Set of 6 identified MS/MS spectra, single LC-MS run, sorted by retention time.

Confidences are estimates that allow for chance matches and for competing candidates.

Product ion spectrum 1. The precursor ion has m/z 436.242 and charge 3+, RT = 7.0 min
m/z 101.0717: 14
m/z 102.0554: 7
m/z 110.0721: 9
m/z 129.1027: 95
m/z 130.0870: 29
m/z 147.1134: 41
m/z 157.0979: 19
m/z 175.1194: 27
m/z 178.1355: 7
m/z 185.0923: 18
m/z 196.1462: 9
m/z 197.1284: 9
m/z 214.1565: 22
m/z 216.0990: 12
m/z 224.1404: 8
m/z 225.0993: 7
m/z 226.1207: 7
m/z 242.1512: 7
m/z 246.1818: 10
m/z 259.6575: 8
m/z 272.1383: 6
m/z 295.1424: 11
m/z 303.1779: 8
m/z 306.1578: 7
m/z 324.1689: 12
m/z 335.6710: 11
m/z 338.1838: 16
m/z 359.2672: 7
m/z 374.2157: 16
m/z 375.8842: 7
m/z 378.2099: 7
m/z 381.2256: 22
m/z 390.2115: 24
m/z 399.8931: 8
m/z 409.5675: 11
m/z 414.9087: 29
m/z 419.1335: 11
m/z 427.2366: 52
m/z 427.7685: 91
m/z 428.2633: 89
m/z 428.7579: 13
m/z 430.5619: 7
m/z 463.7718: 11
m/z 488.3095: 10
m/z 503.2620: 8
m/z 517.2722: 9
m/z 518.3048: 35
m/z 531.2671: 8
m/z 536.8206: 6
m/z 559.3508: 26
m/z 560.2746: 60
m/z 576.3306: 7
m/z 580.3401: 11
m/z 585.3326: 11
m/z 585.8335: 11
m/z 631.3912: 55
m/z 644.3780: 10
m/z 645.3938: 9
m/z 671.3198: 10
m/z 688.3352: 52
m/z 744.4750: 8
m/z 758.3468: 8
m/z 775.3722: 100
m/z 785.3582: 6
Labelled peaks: 147.1134 (y1 +K), 246.1818 (y2 +V), 359.2672 (y3 +L), 488.3095 (y4 +E), 559.3508 (y5 +A), 536.8206 (y9++), 580.3401 (y10++ +S), 531.2671 (b9++), 129.1027 (y1-H2O), 130.0870 (y1-NH3), 463.7718 (y8-H2O++), 414.9087 (precursor-CH4SO+++), 430.5619 (precursor-NH3+++), 101.0717 (imm(Q)), 102.0554 (imm(E))
What it could be: {"M(+15.99)SKEQKAELVK": 0.90}
Explained intensity: 24%
Order not fixed by the main ion series: K3-K6

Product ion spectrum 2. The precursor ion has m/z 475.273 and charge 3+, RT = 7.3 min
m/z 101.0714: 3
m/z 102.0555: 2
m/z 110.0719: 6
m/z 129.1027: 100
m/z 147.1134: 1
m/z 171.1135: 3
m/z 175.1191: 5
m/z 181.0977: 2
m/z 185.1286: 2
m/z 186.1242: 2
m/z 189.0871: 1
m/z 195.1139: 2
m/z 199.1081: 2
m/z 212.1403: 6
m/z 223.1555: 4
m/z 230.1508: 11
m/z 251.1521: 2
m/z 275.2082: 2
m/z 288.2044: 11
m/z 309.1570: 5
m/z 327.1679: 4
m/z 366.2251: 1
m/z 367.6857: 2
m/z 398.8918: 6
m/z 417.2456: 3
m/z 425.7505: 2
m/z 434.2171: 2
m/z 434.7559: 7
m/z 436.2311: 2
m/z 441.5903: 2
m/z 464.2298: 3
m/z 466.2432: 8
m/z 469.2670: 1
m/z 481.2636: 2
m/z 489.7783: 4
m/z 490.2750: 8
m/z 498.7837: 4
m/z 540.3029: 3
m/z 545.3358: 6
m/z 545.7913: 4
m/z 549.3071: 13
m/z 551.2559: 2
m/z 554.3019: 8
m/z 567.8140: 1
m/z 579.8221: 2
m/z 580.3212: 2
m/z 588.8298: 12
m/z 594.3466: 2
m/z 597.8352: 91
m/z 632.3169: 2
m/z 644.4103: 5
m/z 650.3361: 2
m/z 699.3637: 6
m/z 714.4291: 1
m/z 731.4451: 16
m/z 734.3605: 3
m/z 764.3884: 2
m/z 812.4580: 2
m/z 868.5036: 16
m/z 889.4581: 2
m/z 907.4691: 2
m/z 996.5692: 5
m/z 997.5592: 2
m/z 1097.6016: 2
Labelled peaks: 175.1191 (y1 +R), 288.2044 (y2 +L), 417.2456 (y3 +E), 545.3358 (y4 +K), 644.4103 (y5 +V), 731.4451 (y6 +S), 366.2251 (y6++), 868.5036 (y7 +H), 434.7559 (y7++), 996.5692 (y8 +Q), 498.7837 (y8++), 1097.6016 (y9 +T), 549.3071 (y9++), 597.8352 (y10++ +P), 398.8918 (y10+++), 441.5903 (y11+++ +K), 230.1508 (b2 +TK), 425.7505 (y7-H2O++), 489.7783 (y8-H2O++), 490.2750 (y8-NH3++), 540.3029 (y9-H2O++), 588.8298 (y10-H2O++), 212.1403 (b2-H2O), 469.2670 (precursor-H2O+++), 171.1135 (internal-PT-CO), 181.0977 (internal-PT-H2O), 199.1081 (internal-PT), 309.1570 (internal-PTQ-H2O), 327.1679 (internal-PTQ), 464.2298 (internal-PTQH), 551.2559 (internal-PTQHS), 101.0714 (imm(Q)), 102.0555 (imm(E)), 110.0719 (imm(H))
What it could be: {"TKPTQHSVKELR": 0.99}
Explained intensity: 61%
Order not fixed by the main ion series: none

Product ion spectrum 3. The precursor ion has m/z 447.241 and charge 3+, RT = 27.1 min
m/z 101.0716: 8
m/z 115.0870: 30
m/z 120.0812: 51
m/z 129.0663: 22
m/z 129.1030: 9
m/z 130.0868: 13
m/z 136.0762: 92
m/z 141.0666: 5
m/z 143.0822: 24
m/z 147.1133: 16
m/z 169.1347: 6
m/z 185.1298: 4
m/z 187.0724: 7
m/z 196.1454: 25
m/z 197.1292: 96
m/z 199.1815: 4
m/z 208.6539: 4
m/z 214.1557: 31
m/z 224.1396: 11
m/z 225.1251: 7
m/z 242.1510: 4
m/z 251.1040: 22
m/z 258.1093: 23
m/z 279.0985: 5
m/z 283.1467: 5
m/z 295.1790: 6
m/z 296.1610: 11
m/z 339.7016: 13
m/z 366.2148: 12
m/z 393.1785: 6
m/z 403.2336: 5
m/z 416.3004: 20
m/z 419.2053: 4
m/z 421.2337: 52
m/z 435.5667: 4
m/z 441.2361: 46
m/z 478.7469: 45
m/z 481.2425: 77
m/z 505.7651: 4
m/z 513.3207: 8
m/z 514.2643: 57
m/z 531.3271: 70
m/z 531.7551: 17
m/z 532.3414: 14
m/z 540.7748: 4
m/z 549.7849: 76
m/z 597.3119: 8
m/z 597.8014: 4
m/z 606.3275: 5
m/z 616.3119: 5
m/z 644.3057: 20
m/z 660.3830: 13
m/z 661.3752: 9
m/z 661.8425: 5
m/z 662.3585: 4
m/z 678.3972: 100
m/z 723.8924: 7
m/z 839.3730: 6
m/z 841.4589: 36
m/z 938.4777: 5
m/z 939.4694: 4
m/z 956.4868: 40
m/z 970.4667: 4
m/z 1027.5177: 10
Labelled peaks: 147.1133 (y1 +K), 416.3004 (y3 +RL), 208.6539 (y3++), 531.3271 (y4 +D), 678.3972 (y5 +F), 339.7016 (y5++), 841.4589 (y6 +Y), 421.2337 (y6++), 956.4868 (y7 +D), 478.7469 (y7++), 1027.5177 (y8 +A), 514.2643 (y8++), 549.7849 (y9++ +A), 606.3275 (y10++ +I), 242.1510 (b2 +QI), 129.1030 (y1-H2O), 130.0868 (y1-NH3), 513.3207 (y4-H2O), 660.3830 (y5-H2O), 661.3752 (y5-NH3), 938.4777 (y7-H2O), 939.4694 (y7-NH3), 540.7748 (y9-H2O++), 224.1396 (b2-H2O), 225.1251 (b2-NH3), 295.1790 (b3-H2O), 296.1610 (b3-NH3), 366.2148 (b4-H2O), 481.2425 (b5-H2O), 644.3057 (b6-H2O), 531.7551 (b9-H2O++), 101.0716 (a1), 214.1557 (a2), 441.2361 (precursor-H2O+++), 115.0870 (internal-AA-CO), 143.0822 (internal-AA), 185.1298 (internal-IA), 187.0724 (internal-AD), 251.1040 (internal-DY-CO), 258.1093 (internal-AAD), 279.0985 (internal-DY), 419.2053 (internal-FDR), 120.0812 (imm(F)), 136.0762 (imm(Y))
What it could be: {"QIAADYFDRLK": 0.99}
Explained intensity: 82%
Order not fixed by the main ion series: R9-L10

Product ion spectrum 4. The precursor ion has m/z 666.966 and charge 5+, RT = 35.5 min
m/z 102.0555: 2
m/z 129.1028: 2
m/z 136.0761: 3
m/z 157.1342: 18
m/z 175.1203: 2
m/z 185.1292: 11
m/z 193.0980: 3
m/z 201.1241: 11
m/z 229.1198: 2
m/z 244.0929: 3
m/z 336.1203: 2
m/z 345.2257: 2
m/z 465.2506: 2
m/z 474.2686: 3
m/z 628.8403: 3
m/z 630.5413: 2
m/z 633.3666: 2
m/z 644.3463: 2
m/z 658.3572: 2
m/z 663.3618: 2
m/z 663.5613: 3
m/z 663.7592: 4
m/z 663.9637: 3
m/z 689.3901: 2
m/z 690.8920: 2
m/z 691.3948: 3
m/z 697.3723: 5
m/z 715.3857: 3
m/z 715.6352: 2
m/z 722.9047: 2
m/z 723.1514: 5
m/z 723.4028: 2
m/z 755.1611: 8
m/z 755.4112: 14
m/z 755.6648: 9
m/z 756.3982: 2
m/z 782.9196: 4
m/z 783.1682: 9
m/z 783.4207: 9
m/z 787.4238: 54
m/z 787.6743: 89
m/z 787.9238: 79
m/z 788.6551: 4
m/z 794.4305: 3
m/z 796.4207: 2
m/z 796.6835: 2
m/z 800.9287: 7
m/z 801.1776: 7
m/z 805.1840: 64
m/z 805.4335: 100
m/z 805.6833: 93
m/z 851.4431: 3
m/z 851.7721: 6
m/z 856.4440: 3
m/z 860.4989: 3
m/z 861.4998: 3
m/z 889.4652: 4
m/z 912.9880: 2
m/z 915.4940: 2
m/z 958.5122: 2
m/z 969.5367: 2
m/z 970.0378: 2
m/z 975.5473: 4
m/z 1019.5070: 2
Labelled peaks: 175.1203 (y1 +R), 345.2257 (y3 +AV), 474.2686 (y4 +E), 628.8403 (y11++), 697.3723 (y12++ +H), 465.2506 (y12+++), 644.3463 (y27^5), 185.1292 (b2 +LA), 856.4440 (b14++), 912.9880 (b15++ +I), 969.5367 (b16++ +L), 782.9196 (b13-H2O++), 783.4207 (b13-NH3++), 157.1342 (a2), 663.3618 (precursor-H2O^5), 663.5613 (precursor-NH3^5), 102.0555 (imm(E)), 663.7592 (precursor-NH3^5 isotope), 663.9637 (precursor-NH3^5 2nd isotope), 970.0378 (b16++ isotope)
What it could be: {"LAEEETERLLRLEEILHQRVVGQDEAVR": 0.90}
Explained intensity: 12%
Order not fixed by the main ion series: E3-E14, Q18-D24, A26-V27

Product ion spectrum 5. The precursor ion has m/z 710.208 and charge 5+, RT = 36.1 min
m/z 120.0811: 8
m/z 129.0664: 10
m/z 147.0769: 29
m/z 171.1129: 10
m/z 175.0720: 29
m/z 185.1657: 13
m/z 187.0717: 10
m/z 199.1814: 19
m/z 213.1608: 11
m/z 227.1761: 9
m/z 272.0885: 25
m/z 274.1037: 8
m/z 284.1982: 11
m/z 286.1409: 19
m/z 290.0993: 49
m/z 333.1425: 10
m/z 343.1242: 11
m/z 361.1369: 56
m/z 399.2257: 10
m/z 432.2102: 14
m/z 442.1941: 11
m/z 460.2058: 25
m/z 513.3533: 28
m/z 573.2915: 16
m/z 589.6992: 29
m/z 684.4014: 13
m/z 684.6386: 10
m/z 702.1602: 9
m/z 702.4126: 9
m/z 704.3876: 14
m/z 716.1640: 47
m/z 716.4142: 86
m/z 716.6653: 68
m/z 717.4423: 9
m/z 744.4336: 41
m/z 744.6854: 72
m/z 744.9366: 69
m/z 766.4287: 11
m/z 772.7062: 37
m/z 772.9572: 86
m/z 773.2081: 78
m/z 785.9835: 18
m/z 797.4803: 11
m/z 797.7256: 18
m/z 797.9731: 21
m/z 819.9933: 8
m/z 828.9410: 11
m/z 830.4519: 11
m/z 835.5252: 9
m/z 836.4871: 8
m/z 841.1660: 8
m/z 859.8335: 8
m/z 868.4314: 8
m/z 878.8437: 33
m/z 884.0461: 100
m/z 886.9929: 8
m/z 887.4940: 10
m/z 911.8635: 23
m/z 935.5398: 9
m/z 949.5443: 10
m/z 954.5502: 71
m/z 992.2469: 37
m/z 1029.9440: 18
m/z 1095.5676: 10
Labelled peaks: 513.3533 (y4), 785.9835 (y14++), 835.5252 (y15++ +V), 884.0461 (y16++ +P), 589.6992 (y16+++), 859.8335 (y23+++), 878.8437 (y24+++ +G), 911.8635 (y25+++ +V), 935.5398 (y26+++ +A), 954.5502 (y27+++ +G), 992.2469 (y28+++ +L), 1029.9440 (y29+++ +L), 175.0720 (b2 +SS), 290.0993 (b3 +D), 361.1369 (b4 +A), 460.2058 (b5 +V), 573.2915 (b6 +L), 272.0885 (b3-H2O), 343.1242 (b4-H2O), 442.1941 (b5-H2O), 147.0769 (a2), 333.1425 (a4), 432.2102 (a5), 129.0664 (internal-GA), 171.1129 (internal-AV), 185.1657 (internal-VL-CO), 187.0717 (internal-DA), 199.1814 (internal-LL-CO), 213.1608 (internal-VL), 227.1761 (internal-LL), 274.1037 (internal-SDA), 284.1982 (internal-AVL), 286.1409 (internal-DAV), 399.2257 (internal-DAVL)
What it could be: {"SSDAVLLGAVGGPKWDNLPVHLRPEAGALLPLRK": 0.90}
Explained intensity: 49%
Order not fixed by the main ion series: G12-L18, H21-L30, P31-K34

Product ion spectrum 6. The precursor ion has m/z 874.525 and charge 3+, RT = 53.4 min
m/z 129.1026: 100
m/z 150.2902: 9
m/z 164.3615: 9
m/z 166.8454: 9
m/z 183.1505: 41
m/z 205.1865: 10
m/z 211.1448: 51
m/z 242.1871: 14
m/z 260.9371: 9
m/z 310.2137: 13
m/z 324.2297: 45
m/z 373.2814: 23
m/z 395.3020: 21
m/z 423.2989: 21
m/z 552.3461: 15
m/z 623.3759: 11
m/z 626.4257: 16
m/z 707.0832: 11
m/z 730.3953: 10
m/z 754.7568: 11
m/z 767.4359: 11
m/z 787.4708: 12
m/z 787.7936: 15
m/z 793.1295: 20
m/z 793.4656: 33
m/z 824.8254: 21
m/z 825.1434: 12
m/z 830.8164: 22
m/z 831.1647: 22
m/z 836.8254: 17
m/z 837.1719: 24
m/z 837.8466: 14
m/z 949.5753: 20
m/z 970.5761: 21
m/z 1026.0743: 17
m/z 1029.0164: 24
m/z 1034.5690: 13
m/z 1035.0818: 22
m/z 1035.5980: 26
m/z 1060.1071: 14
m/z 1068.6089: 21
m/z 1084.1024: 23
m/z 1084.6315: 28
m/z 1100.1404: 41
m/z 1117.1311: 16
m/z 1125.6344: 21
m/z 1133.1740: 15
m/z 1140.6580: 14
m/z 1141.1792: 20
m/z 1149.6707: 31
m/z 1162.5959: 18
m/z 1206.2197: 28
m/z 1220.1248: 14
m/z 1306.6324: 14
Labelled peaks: 373.2814 (y3 +KLI), 949.5753 (y17++), 1100.1404 (y20++ +EAT), 1149.6707 (y21++ +V), 1206.2197 (y22++ +L), 836.8254 (y23+++ +P), 211.1448 (b2 +LP), 324.2297 (b3 +L), 423.2989 (b4 +V), 552.3461 (b5 +E), 623.3759 (b6 +A), 1068.6089 (b20++), 626.4257 (y6-H2O), 1140.6580 (y21-H2O++), 1141.1792 (y21-NH3++), 1034.5690 (b10-H2O), 1060.1071 (b20-NH3++), 183.1505 (a2), 395.3020 (a4), 310.2137 (internal-PLV)
What it could be: {"LPLVEATAQEKETIKNVLASLKLI": 0.90}
Explained intensity: 42%
Order not fixed by the main ion series: A8-S20, K22-I24

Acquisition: The biological source of the sample is Desulfofundulus sp. TPOSR. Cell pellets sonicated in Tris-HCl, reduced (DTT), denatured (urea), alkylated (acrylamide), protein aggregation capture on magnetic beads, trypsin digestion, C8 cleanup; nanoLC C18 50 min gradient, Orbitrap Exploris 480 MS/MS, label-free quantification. Recorded for this sample: strain: TPOSR (DSM 110707); genome: GCF_011393055.1; material: cells; treatment: lactate (20 mM) as electron donor; time: mid-exponential phase. The digesting enzyme was trypsin. The instrument was Orbitrap Exploris 480, and the fragmentation method was HCD.